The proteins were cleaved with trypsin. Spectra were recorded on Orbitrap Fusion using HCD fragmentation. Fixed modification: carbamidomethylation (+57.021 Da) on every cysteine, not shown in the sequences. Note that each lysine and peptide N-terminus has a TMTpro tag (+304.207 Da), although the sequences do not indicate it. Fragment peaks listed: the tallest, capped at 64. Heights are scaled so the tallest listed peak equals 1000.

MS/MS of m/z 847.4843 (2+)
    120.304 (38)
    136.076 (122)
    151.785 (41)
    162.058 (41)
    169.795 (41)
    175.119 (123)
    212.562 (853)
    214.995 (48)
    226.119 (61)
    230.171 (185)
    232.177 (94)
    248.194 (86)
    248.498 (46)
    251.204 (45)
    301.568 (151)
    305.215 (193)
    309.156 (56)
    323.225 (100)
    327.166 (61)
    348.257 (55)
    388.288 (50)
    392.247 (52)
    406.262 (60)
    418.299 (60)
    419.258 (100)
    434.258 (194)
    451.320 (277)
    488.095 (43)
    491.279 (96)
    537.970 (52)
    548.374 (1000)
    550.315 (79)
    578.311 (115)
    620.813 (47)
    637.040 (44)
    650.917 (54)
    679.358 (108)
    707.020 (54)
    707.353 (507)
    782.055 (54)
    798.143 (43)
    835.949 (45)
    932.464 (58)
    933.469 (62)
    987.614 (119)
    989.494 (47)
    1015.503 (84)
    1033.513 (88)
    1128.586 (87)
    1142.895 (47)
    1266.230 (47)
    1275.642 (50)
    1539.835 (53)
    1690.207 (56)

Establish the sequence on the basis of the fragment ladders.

The precursor has m/z 847.4843 and charge 2+, which gives a neutral mass of 1692.954 Da.

The y ladder begins at 19.018 (water plus a proton) and is read from the C-terminus:
y1 451.320: +432.302 = K(+304.21)
y2 548.374: +97.054 = P
y? 987.614: +439.240 = unidentified residues
Difference between MH+ and the last y ion: 706.35 = unidentified residues

b fragments, read from the N-terminus, starting with one proton (1.007):
b1 434.258: +433.251 = E with the terminal +304.21
b2 491.279: +57.021 = G
b3 578.311: +87.032 = S
b4 707.353: +129.042 = E
b6 932.464: +225.111 = a gap that fits P + Q (order open)
b7 1033.513: +101.049 = T
The gap from the last b ion to the whole peptide (MH+, less water) is 642.44, which corresponds to unidentified residues

b 1033.513 plus y 548.374 differs from the neutral mass plus two protons by 113.08 = L/I

Result: EGSE[gap 225.111]TLPK, incomplete where a mass is shown. Leu and Ile weigh the same, so both are written L.

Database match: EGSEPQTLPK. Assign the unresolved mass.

PQ accounts for the 225.111 gap (calc. 225.111).
Its calculated mass is 1692.954 Da, and the precursor gives 1692.954.

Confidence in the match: 99%
Fragment matches: int. PQ at 226.119; whole tag at 305.215; int. PQT-H2O at 309.156; int. PQT at 327.166; a1 at 406.262; b1 at 434.258; y1 at 451.320; b2 at 491.279; y2 at 548.374; a3 at 550.315; b3 at 578.311; a4 at 679.358; b4 at 707.353; b6 at 932.464; b6 13C at 933.469; y6 at 987.614; b7-H2O at 1015.503; b7 at 1033.513; b8-H2O at 1128.586